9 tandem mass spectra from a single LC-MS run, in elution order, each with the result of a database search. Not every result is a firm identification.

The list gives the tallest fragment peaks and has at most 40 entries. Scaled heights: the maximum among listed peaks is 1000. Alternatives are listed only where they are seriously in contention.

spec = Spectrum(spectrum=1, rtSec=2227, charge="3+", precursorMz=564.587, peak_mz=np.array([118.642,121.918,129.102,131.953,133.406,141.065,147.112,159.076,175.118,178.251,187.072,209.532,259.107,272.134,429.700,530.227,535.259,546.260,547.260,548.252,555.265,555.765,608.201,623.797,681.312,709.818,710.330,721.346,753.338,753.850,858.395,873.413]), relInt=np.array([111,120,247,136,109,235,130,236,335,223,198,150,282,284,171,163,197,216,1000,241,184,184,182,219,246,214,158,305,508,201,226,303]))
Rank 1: ADSGDTSSIHSSANNTK [good, 90%]
Ion assignments: y(1) at 147.112; y(7) at 721.346; y(8) at 858.395; y(8) 2+ at 429.700; y(12) 2+ at 623.797; y(13) 2+ at 681.312; y(14) 2+ at 709.818; y(15) 2+ at 753.338; b(2) at 187.072; y(1)-H2O at 129.102; a(2) at 159.076

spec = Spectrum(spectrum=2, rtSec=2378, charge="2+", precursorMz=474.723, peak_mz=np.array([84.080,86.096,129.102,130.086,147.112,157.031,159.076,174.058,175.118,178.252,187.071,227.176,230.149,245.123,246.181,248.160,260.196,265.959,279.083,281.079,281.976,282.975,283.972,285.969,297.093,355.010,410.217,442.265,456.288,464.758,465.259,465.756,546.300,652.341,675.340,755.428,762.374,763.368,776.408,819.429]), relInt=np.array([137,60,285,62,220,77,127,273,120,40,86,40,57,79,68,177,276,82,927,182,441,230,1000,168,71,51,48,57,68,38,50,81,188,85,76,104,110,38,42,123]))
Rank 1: DASEAVNSR [good, 90%]
Ion assignments: y(1) at 175.118; y(5) at 546.300; y(6) at 675.340; y(7) at 762.374; b(2) at 187.071; y(2)-NH3 at 245.123; a(2) at 159.076

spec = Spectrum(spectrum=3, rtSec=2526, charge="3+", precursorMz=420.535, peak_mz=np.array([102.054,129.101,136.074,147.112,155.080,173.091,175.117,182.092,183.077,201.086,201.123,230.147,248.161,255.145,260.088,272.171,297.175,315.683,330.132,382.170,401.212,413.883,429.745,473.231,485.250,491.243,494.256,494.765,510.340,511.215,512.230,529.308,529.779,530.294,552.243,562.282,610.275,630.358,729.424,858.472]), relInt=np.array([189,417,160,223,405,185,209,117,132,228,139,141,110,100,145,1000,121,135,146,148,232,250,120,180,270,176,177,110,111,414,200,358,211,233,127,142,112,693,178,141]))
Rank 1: KYYNEAENTK [good, 90%]
Ion assignments: y(1) at 147.112; y(2) at 248.161; y(4) at 491.243; y(5) at 562.282; y(1)-H2O at 129.101; y(2)-H2O at 230.147; y(3)-NH3 2+ at 173.091; y(4)-H2O at 473.231; b(4)-NH3 at 552.243; imm(E) at 102.054; imm(Y) at 136.074
Probable second peptide in the scan: QAAEEVTKEPR (3+, m/z 419.89): y(1) at 175.117; y(2) at 272.171; y(3) at 401.212; y(4) at 529.308; y(5) at 630.358; y(6) at 729.424; y(7) at 858.472

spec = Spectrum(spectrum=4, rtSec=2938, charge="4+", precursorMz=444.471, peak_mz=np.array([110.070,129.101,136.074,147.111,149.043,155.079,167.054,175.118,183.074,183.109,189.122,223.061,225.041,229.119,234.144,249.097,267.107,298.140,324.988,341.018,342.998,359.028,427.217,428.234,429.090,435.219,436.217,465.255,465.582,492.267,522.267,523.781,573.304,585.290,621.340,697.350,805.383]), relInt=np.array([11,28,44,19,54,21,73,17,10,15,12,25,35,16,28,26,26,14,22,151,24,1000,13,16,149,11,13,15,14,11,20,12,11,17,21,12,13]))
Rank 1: EAYEHVLAQNQHHAK [good, 90%]
Ion assignments: y(1) at 147.111; y(4) at 492.267; y(9) 2+ at 523.781; y(10) 2+ at 573.304; y(11) 3+ at 428.234; y(1)-H2O at 129.101; y(12)-H2O 2+ at 697.350; b(2)-H2O at 183.074; imm(H) at 110.070; imm(Y) at 136.074

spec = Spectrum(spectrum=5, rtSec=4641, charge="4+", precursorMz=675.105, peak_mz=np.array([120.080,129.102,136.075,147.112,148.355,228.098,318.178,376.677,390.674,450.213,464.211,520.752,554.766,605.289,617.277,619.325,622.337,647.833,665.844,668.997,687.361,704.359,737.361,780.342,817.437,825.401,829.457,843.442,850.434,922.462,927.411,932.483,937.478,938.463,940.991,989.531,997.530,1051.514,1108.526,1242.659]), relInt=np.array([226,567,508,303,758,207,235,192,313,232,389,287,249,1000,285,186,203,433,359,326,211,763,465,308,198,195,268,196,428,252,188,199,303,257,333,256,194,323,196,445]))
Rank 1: AAAHEHYFLSVTKPGVTAIVGTEGNK [good, 90%]
Ion assignments: y(1) at 147.112; y(3) at 318.178; y(6) at 605.289; y(7) at 704.359; y(8) at 817.437; y(10) at 989.531; y(13) at 1242.659; y(17) 2+ at 829.457; b(6) at 617.277; b(7) at 780.342; b(7) 2+ at 390.674; b(8) at 927.411; b(8) 2+ at 464.211; b(9) 2+ at 520.752; b(18) 2+ at 940.991; b(19) 2+ at 997.530; y(1)-H2O at 129.102; b(18)-NH3 2+ at 932.483; imm(F) at 120.080; imm(Y) at 136.075

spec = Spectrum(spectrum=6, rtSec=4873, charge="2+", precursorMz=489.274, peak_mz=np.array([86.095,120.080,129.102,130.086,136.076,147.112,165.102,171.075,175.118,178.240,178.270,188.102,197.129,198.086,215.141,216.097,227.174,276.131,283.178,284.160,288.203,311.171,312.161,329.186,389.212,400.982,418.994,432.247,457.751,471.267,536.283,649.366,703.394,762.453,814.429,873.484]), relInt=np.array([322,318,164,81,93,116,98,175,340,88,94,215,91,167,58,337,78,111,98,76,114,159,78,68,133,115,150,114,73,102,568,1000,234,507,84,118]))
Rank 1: NTILFVDR [firm, 99%]
Ion assignments: y(1) at 175.118; y(3) at 389.212; y(4) at 536.283; y(5) at 649.366; y(6) at 762.453; y(7) 2+ at 432.247; b(2) at 216.097; b(3) at 329.186; b(2)-H2O at 198.086; b(3)-H2O at 311.171; b(3)-NH3 at 312.161; a(2) at 188.102; int(IL) at 227.174; imm(L/I) at 86.095; imm(F) at 120.080

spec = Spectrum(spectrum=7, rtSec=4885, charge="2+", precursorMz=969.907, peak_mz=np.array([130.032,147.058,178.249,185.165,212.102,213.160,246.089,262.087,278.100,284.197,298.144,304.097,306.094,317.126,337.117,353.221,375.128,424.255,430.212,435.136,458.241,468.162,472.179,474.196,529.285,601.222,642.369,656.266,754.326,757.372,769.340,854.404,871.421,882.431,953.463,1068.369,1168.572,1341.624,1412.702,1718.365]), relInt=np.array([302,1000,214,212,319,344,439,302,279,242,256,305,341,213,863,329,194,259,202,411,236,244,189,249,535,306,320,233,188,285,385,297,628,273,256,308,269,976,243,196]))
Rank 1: VIAC[+71.0371]AIDNPEAC[+71.0371]EMC[+71.0371]SG [good, 90%]
Ion assignments: y(3) at 337.117; y(4) at 468.162; y(9) at 1068.369; b(2) at 213.160; b(3) at 284.197; b(4) at 458.241; b(5) at 529.285; b(6) at 642.369; b(8) at 871.421; b(11) at 1168.572; b(8)-NH3 at 854.404; a(2) at 185.165; int(AC[+71.0371]A) at 317.126; int(IAC[+71.0371]A) at 430.212; int(C[+71.0371]EM) at 435.136

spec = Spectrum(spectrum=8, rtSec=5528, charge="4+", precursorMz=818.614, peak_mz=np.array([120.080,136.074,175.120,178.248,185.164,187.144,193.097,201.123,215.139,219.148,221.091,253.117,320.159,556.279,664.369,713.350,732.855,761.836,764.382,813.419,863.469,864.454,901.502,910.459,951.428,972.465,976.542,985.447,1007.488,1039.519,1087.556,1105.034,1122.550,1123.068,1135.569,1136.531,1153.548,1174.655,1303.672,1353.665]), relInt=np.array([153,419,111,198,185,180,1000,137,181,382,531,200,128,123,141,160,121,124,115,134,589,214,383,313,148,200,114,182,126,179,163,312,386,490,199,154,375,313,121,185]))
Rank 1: GYVTDM[+15.9949]QHYQEMYQQSINEPEKFFDK [tentative, 45%]; else GYVTDMQHYQEM[+15.9949]YQQSINEPEKFFDK [tentative, 45%]
The peaks do not settle the modification site.
Ion assignments (top candidate): y(4) at 556.279; y(6) at 813.419; y(7) at 910.459; y(8) at 1039.519; y(9) at 1153.548; y(11) at 1353.665; b(2) at 221.091; b(3) at 320.159; y(9)-NH3 at 1136.531; y(12)-NH3 2+ at 732.855; a(2) at 193.097; imm(F) at 120.080; imm(Y) at 136.074

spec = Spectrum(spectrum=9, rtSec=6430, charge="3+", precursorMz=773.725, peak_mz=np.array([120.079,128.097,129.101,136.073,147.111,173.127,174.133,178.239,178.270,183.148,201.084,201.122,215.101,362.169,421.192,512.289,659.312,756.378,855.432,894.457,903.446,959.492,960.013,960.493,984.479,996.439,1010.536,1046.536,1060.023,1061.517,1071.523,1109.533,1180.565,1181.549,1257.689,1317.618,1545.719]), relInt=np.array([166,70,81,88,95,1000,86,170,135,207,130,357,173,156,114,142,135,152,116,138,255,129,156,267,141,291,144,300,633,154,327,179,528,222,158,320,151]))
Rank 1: TVAELFLDIHAIYEEQQGSR [good, 90%]
Ion assignments: y(8) at 996.439; y(9) at 1109.533; y(10) at 1180.565; y(11) at 1317.618; y(11) 2+ at 659.312; y(13) at 1545.719; y(15) 2+ at 903.446; y(18) 2+ at 1060.023; b(2) at 201.122; a(2) at 173.127; imm(F) at 120.079; imm(Y) at 136.073; a(2) M+1 at 174.133

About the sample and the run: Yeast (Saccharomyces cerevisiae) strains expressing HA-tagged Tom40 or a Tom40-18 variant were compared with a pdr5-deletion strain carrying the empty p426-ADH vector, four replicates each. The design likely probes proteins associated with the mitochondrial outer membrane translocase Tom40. Sample conditions: organism: Saccharomyces cerevisiae. Digestion enzyme: trypsin. Precursors were fragmented using HCD.